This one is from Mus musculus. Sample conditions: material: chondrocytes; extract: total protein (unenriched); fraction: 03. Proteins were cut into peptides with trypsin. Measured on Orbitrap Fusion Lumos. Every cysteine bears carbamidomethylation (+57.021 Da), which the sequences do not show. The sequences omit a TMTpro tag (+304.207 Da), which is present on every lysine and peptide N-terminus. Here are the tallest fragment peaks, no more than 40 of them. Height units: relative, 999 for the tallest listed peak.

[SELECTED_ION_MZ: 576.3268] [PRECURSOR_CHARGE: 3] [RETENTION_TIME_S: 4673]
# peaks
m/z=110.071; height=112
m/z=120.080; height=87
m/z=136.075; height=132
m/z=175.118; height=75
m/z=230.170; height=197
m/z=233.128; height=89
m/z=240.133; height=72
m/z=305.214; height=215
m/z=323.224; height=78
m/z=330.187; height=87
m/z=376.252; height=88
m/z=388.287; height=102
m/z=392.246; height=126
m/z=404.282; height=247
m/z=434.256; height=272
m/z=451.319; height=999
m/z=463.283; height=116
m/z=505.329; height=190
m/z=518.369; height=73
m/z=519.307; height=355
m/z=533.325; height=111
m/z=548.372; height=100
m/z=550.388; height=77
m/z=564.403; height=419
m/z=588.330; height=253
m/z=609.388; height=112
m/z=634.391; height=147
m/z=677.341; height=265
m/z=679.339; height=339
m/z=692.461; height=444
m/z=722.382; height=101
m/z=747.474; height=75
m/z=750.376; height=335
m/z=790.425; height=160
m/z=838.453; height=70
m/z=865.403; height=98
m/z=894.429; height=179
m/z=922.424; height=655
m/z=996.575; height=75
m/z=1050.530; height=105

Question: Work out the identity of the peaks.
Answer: [(305.214, "tag ion"), (404.282, "b1"), (451.319, "y1"), (519.307, "b2"), (564.403, "y2"), (679.339, "b3"), (692.461, "y4"), (722.382, "a4"), (750.376, "b4"), (865.403, "b5"), (894.429, "a6"), (922.424, "b6")]

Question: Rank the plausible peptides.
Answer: VDCAN(+0.98)GIGALK (firm)